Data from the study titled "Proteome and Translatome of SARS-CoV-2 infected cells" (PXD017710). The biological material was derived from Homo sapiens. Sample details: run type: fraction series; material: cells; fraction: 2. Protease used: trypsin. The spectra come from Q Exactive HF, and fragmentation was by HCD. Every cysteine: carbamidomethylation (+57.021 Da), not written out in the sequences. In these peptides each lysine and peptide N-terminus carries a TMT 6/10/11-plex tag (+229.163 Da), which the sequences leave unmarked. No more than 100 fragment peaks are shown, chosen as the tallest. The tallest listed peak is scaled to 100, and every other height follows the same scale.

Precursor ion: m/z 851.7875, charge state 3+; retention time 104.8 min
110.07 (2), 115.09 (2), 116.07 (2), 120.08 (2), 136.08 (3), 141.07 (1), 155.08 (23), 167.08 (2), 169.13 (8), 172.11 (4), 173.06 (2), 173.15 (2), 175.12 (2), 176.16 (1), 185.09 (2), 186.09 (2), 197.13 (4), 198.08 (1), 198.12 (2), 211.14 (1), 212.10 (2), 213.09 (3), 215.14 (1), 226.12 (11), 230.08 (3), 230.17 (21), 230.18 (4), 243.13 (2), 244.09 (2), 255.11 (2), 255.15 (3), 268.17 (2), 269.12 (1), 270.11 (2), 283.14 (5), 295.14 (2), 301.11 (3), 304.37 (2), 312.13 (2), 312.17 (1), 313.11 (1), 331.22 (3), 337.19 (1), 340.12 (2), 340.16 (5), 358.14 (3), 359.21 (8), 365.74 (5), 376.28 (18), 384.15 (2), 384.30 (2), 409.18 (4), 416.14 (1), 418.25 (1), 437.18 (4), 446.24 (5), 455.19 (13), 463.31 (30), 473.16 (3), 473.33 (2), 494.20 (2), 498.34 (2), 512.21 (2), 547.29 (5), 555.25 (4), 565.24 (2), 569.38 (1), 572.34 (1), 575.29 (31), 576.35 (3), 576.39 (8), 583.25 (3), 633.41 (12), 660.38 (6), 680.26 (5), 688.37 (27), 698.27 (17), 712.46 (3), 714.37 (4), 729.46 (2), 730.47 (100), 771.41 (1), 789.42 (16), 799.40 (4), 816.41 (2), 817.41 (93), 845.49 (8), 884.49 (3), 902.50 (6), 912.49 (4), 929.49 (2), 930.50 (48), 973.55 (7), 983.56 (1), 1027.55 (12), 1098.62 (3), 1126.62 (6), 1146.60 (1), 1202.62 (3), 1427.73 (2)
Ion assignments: {"376.28": "y1+ +K", "463.31": "y2+ +S", "576.39": "y3+ +L", "633.41": "y4+ +G", "730.47": "y5+ +P", "365.74": "y5++", "845.49": "y6+ +D", "973.55": "y8+ +GA", "1202.62": "y11+ +GGD", "1427.73": "y14+ +PGA", "714.37": "y14++", "359.21": "b1+ +E", "446.24": "b2+ +S", "575.29": "b3+ +E", "688.37": "b4+ +L", "817.41": "b5+ +E", "930.50": "b6+ +L", "1027.55": "b7+ +P", "1126.62": "b8+ +V", "712.46": "y5-H2O+", "799.40": "b5-H2O+", "912.49": "b6-H2O+", "331.22": "a1+", "418.25": "a2+", "547.29": "a3+", "660.38": "a4+", "789.42": "a5+", "902.50": "a6+", "1098.62": "a8+", "155.08": "PG internal", "169.13": "PV-CO internal", "173.06": "GD internal", "185.09": "DP-CO internal", "186.09": "GAG internal", "197.13": "PV internal", "211.14": "LP internal", "213.09": "DP internal", "215.14": "EL-CO internal", "226.12": "PGA internal", "230.08": "GGD internal", "243.13": "EL internal", "244.09": "DGA internal", "268.17": "PGL internal", "270.11": "DPG internal", "283.14": "PGAG internal", "301.11": "AGGD internal", "340.16": "PGAGG internal", "455.19": "PGAGGD internal", "230.17": "intact tag"}
Candidate peptides:
* ESELELPVPGAGGDGADPGLSK | 0.99
Modifications: only the fixed ones; Molecular formula: C105[13C]8H183N25[15N]2O39; Calculated mass: 2552.3376 Da; Precursor mass error: +1.2 ppm; Intensity explained: 83%; Backbone bonds with an ion: 16 of 21; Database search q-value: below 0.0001; Protein match: Isoform 6 of RNA binding protein fox-1 homolog 2 (RBFOX2, O43251-6); Position in protein: 25-46; Precursor neutral mass: 2552.341 Da; Stretches of unproven order: P9-A11, G12-D14, G15-A16